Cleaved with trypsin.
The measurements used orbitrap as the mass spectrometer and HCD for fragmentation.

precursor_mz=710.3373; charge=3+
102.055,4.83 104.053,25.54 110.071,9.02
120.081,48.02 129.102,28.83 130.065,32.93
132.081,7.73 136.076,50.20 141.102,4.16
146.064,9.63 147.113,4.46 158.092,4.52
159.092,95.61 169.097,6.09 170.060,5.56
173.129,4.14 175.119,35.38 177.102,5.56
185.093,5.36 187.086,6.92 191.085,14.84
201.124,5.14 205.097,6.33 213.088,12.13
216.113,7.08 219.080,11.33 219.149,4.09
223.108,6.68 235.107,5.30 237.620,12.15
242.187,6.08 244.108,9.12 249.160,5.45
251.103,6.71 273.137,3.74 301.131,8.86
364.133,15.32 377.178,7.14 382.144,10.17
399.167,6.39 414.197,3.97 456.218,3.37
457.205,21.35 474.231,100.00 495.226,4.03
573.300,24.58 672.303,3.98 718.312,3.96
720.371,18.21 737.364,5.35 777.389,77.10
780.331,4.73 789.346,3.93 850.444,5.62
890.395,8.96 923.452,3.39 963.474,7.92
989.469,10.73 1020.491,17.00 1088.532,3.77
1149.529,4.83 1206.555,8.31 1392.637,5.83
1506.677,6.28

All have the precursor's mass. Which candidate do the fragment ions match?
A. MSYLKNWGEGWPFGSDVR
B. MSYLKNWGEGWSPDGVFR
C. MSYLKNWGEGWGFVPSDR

Answer: C (MSYLKNWGEGWGFVPSDR).

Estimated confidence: almost certain, 99%
Fragment assignments:
* 102.055 = immonium E
* 104.053 = immonium M
* 120.081 = immonium F
* 136.076 = immonium Y
* 158.092 = y1-NH3
* 159.092 = immonium W
* 175.119 = y1
* 177.102 = GF-CO internal
* 185.093 = PS internal
* 191.085 = a2
* 205.097 = GF internal
* 216.113 = WG-CO internal
* 219.080 = b2
* 223.108 = SY-CO internal
* 237.620 = y4(2+)
* 242.187 = LK internal
* 244.108 = WG internal
* 251.103 = SY internal
* 273.137 = NW-CO internal
* 301.131 = NW internal
* 364.133 = b3-H2O
* 377.178 = y3
* 382.144 = b3
* 456.218 = y4-H2O
* 457.205 = y4-NH3
* 474.231 = y4
* 495.226 = b4
* 573.300 = y5
* 720.371 = y6
* 737.364 = b6
* 777.389 = y7
* 923.452 = b7
* 963.474 = y8
* 1020.491 = y9
* 1149.529 = y10
* 1206.555 = y11
* 1392.637 = y12
* 1506.677 = y13